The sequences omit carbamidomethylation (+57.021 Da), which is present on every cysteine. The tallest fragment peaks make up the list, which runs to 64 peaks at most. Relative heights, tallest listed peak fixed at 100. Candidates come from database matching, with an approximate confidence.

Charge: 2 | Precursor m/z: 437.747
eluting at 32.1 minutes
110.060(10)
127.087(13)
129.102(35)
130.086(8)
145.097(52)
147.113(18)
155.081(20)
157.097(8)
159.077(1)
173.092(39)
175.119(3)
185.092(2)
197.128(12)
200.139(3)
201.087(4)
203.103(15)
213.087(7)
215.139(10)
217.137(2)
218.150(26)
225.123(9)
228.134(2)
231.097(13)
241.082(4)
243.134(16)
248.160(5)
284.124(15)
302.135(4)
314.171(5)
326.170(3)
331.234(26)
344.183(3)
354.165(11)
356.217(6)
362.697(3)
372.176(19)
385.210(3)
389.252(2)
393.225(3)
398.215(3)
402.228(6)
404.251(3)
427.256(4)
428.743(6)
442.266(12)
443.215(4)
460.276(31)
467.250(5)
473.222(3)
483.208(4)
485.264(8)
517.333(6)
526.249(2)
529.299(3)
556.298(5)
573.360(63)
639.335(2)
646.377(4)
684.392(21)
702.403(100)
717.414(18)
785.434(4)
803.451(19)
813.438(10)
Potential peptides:
* ATEIELAK, firm
Chemical formula: C38H67N9O14
Calculated monoisotopic mass: 873.4807 Da
Explained intensity: 82%
Protein: T-complex protein 1 subunit theta (CCT8, P50990)
Location: 414-421
Precursor neutral mass: 873.479 Da
Explained peaks: y6+ 702.403, y5+ 573.360, a2+ 145.097, b2+ 173.092, y1-H2O+ 129.102, y4+ 460.276, y3+ 331.234, y2+ 218.150, y6-H2O+ 684.392, b2-H2O+ 155.081, EIE internal 372.176, y7+ 803.451, y1+ 147.113, EI internal 243.134, b3-H2O+ 284.124, TE-CO internal 203.103, TE internal 231.097, y4-H2O+ 442.266, EIE-H2O internal 354.165, EI-CO internal 215.139, EI-H2O internal 225.123, y1-NH3+ 130.086, EIEL internal 485.264, TE-H2O internal 213.087, parent-H2O++ 428.743, y7++ 402.228, IEL internal 356.217, ELA internal 314.171, y7-H2O+ 785.434, b3+ 302.135, IELA internal 427.256, y2-H2O+ 200.139, y7-H2O++ 393.225, TEI internal 344.183, TEIE internal 473.222, TEI-H2O internal 326.170, b6-H2O+ 639.335, b5-H2O+ 526.249

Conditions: Source organism: Homo sapiens. Fragmentation = HCD.